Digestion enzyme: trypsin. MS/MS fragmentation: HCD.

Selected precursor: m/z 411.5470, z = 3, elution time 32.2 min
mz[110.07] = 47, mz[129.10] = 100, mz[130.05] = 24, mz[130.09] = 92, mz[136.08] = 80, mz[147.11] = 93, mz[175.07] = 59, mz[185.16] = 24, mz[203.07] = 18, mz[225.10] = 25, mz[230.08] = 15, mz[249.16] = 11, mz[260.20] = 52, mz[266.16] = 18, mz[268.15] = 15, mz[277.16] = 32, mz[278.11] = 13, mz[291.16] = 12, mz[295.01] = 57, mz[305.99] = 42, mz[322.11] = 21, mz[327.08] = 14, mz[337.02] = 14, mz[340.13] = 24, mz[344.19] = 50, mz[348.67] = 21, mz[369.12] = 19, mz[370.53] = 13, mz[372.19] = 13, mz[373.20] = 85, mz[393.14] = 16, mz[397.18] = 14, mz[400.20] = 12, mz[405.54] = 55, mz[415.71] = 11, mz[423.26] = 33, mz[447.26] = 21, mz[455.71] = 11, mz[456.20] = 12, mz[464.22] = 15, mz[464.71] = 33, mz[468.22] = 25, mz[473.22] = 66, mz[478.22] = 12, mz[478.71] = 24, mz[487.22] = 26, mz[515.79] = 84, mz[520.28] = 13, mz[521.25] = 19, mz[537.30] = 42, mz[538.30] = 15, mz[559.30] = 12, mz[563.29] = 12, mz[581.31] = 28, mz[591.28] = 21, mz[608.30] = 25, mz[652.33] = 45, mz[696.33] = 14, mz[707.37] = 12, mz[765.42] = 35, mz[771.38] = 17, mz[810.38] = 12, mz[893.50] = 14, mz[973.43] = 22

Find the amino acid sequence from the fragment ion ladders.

At charge 3+, a precursor m/z of 411.5470 gives a neutral mass of 1231.619 Da.

Take water plus a proton (19.018) as the start and read the y series from the C-terminus:
y1 147.11: +128.09 = K
y2 260.20: +113.09 = L/I
y3 423.26: +163.06 = Y
y4 537.30: +114.04 = N
y5 652.33: +115.03 = D
y6 765.42: +113.09 = L/I
y7 893.50: +128.08 = K
Going from the last y ion to the whole peptide (MH+): 339.13 = a gap of unknown composition

b series | from N-terminus | start H+ (1.007):
b2 203.07: +202.06 = possibly A + M, or D + S (order not shown)
b3 340.13: +137.06 = H
b4 468.22: +128.09 = K
b5 581.31: +113.09 = L/I
b6 696.33: +115.02 = D
b7 810.38: +114.05 = N
b8 973.43: +163.05 = Y
MH+ - H2O - last b ion: 241.19 = possibly K + L/I (order not shown)

Combined: [202.06]HKLDNYLK. These steps give only the mass of each gap. Each L may be isoleucine.

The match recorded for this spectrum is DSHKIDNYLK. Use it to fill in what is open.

DS accounts for the 202.06 gap (calc. 202.059).
Whole peptide: calculated 1231.620 Da, measured 1231.619.

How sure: 0.99
What each peak is: 110.07 imm(H), 129.10 y1-H2O, 130.09 y1-NH3, 136.08 imm(Y), 147.11 y1, 175.07 a2, 203.07 b2, 225.10 internal SH, 230.08 internal DN, 260.20 y2, 266.16 internal HK, 278.11 internal NY, 291.16 b5^2, 322.11 b3-H2O, 340.13 b3, 344.19 y8^3, 348.67 b6^2, 373.20 y9^3, 393.14 internal DNY, 397.18 b7-NH3^2, 405.54 p-H2O^3, 423.26 y3, 447.26 y7^2, 468.22 b4, 478.22 b8-H2O^2, 478.71 b8-NH3^2, 487.22 b8^2, 515.79 y8^2, 520.28 y4-NH3, 537.30 y4, 559.30 y9^2, 563.29 b5-H2O, 581.31 b5, 652.33 y5, 696.33 b6, 765.42 y6, 810.38 b7, 893.50 y7, 973.43 b8